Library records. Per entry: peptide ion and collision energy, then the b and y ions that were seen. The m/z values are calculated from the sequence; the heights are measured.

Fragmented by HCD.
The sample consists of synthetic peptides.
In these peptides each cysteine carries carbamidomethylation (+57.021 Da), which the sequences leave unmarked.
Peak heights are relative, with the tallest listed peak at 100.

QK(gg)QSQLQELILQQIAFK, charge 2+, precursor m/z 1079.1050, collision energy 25
147.1128 8 "y1"
294.1812 26 "y2"
365.2183 57 "y3"
371.2037 35 "b2"
478.3024 27 "y4"
499.2623 35 "b3"
586.2944 7 "b4"
606.3610 41 "y5"
714.3529 15 "b5"
734.4196 54 "y6"
827.4370 23 "b6"
840.4574 7 "b13^2+"
847.5036 100 "y7"
894.0067 6 "y15^2+"
896.9995 6 "b14^2+"
932.5180 9 "b15^2+"
955.4955 15 "b7"
960.5877 50 "y8"
1006.0522 12 "b16^2+"
1015.0757 12 "y16^2+"
1073.6718 42 "y9"
1084.5382 11 "b8"
1197.6222 14 "b9"
1202.7144 48 "y10"
1310.7063 28 "b10"
1330.7729 67 "y11"
1423.7904 15 "b11"
1443.8569 45 "y12"
1551.8489 13 "b12"
1571.9155 11 "y13"
1658.9476 38 "y14"
1679.9075 7 "b13"
1787.0061 25 "y15"

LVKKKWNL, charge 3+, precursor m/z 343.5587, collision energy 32
132.1019 75 "y1"
213.1598 31 "b2"
246.1448 12 "y2"
392.2656 10 "b6^2+"
408.7581 44 "y6^2+"
432.2242 15 "y3"
449.2871 10 "b7^2+"
458.2924 42 "y7^2+"
560.3191 37 "y4"
688.4141 100 "y5"
816.5090 31 "y6"

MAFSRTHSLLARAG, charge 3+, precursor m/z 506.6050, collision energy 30
203.0849 15 "b2"
303.1775 1 "y3"
374.2146 9 "y4"
412.7405 3 "y8^2+"
416.2001 18 "b7^2+"
459.7162 13 "b8^2+"
463.2643 5 "y9^2+"
487.2987 22 "y5"
516.2582 3 "b9^2+"
541.3149 3 "y10^2+"
572.8002 1 "b10^2+"
584.8309 24 "y11^2+"
600.3828 13 "y6"
658.3651 92 "y12^2+"
686.3693 2 "b12^2+"
687.4148 23 "y7"
693.8837 100 "y13^2+"
831.3930 4 "b7"
918.4250 1 "b8"
925.5214 2 "y9"

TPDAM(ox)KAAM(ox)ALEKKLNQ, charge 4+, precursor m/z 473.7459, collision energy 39
147.0764 100 "y1"
199.1077 20 "b2"
261.1194 30 "y2"
314.1347 8 "b3"
315.7003 3 "y5^2+"
366.1733 3 "b7^2+"
374.2034 7 "y3"
385.1718 7 "b4"
401.6918 8 "b8^2+"
436.7636 11 "y7^2+"
472.2822 6 "y8^2+"
502.2984 34 "y4"
545.7999 6 "y9^2+"
565.2919 3 "y15^3+"
581.3184 10 "y10^2+"
616.8370 12 "y11^2+"
630.3933 32 "y5"
680.8845 8 "y12^2+"
759.4359 27 "y6"
872.5200 9 "y7"
943.5571 11 "y8"
1161.6296 4 "y10"

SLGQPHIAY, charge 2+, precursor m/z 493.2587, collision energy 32
182.0812 24 "y1"
201.1234 73 "b2"
253.1183 9 "y2"
258.1448 9 "b3"
366.2024 3 "y3"
386.2034 4 "b4"
393.2007 2 "y7^2+"
449.7427 2 "y8^2+"
503.2613 14 "y4"
600.3140 100 "y5"
620.3151 5 "b6"
728.3726 2 "y6"
733.3992 3 "b7"
785.3940 53 "y7"
804.4363 4 "b8"
898.4781 1 "y8"

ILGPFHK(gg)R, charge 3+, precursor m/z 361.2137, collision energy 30
175.1190 31 "y1"
227.1754 6 "b2"
277.6615 28 "y3^2+"
351.1957 12 "y4^2+"
399.7221 70 "y5^2+"
417.2568 36 "y2"
428.2328 100 "y6^2+"
484.7749 17 "y7^2+"
554.3157 81 "y3"
701.3842 52 "y4"
798.4370 10 "y5"
855.4584 11 "y6"

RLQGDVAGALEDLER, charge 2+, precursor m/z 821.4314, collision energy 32
175.1190 66 "y1"
270.1924 6 "b2"
304.1616 5 "y2"
398.2510 3 "b3"
399.2169 2 "b8^2+"
417.2456 100 "y3"
434.7354 5 "b9^2+"
455.2725 3 "b4"
491.2774 4 "b10^2+"
532.2725 23 "y4"
555.7988 2 "b11^2+"
570.2994 84 "b5"
613.3122 6 "b12^2+"
661.3151 3 "y5"
669.3679 10 "b6"
740.4050 11 "b7"
774.3992 3 "y6"
797.4265 9 "b8"
845.4363 5 "y7"
868.4636 28 "b9"
902.4578 9 "y8"
973.4949 12 "y9"
981.5476 11 "b10"
1072.5634 65 "y10"
1110.5902 22 "b11"
1187.5902 3 "y11"
1225.6172 81 "b12"
1244.6117 7 "y12"
1338.7012 7 "b13"
1372.6703 6 "y13"
1467.7438 27 "b14"
1485.7544 14 "y14"

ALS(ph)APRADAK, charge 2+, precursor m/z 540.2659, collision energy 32
147.1128 19 "y1"
185.1284 7 "b2"
218.1499 100 "y2"
329.1876 2 "y6^2+"
352.1268 3 "b3"
364.7061 4 "y7^2+"
404.2140 2 "y4"
560.3151 1 "y5"
657.3679 39 "y6"
728.4050 20 "y7"
862.3818 4 "b8"
895.4033 3 "y8"

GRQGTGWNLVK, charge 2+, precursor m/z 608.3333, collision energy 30
147.1128 71 "y1"
214.1299 10 "b2"
246.1812 47 "y2"
342.1884 3 "b3"
359.2653 12 "y3"
372.1828 8 "b7^2+"
429.2043 54 "b8^2+"
473.3082 9 "y4"
485.7463 56 "b9^2+"
500.2576 7 "b5"
535.2805 7 "b10^2+"
557.2791 8 "b6"
659.3875 1 "y5"
716.4090 5 "y6"
743.3583 23 "b7"
817.4567 2 "y7"
857.4012 98 "b8"
970.4854 100 "b9"
1002.5367 6 "y9"
1069.5537 65 "b10"

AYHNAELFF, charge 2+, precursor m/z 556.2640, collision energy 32
166.0863 100 "y1"
235.1077 8 "b2"
313.1547 33 "y2"
372.1666 17 "b3"
486.2096 11 "b4"
557.2466 17 "b5"
686.2892 71 "b6"
799.3734 66 "b7"
946.4418 12 "b8"

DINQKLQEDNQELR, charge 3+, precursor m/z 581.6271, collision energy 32
175.1190 57 "y1"
229.1183 64 "b2"
288.2030 71 "y2"
343.1612 14 "b3"
417.2456 43 "y3"
471.2198 7 "b4"
545.3042 36 "y4"
636.8307 71 "y10^2+"
659.3471 71 "y5"
700.8600 14 "y11^2+"
712.3988 14 "b6"
757.8815 100 "y12^2+"
774.3741 57 "y6"
903.4166 71 "y7"
1031.4752 64 "y8"
1144.5593 57 "y9"

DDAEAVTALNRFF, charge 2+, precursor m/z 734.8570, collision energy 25
166.0863 6 "y1"
231.0612 14 "b2"
302.0983 26 "b3"
313.1547 16 "y2"
431.1409 30 "b4"
469.2558 9 "y3"
502.1780 60 "b5"
578.7833 17 "b11^2+"
583.2987 28 "y4"
584.3115 7 "y10^2+"
601.2464 35 "b6"
619.8300 1 "y11^2+"
652.3175 1 "b12^2+"
696.3828 35 "y5"
702.2941 12 "b7"
767.4199 38 "y6"
773.3312 7 "b8"
868.4676 100 "y7"
886.4153 5 "b9"
967.5359 36 "y8"
1038.5731 27 "y9"
1156.5593 10 "b11"
1167.6157 5 "y10"
1303.6277 1 "b12"

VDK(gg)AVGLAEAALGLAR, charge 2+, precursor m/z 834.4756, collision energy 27
175.1190 5 "y1"
246.1561 5 "y2"
416.2616 13 "y4"
457.2405 11 "b3"
528.2776 27 "b4"
529.3456 8 "y5"
600.3828 8 "y6"
627.3461 42 "b5"
671.4199 10 "y7"
684.3675 5 "b6"
727.4279 22 "y14^2+"
784.9414 4 "y15^2+"
797.4516 15 "b7"
800.4625 16 "y8"
868.4887 5 "b8"
871.4996 42 "y9"
984.5837 16 "y10"
997.5313 4 "b9"
1041.6051 100 "y11"
1068.5684 3 "b10"
1139.6055 5 "b11"
1140.6736 44 "y12"
1211.7107 27 "y13"
1252.6896 4 "b12"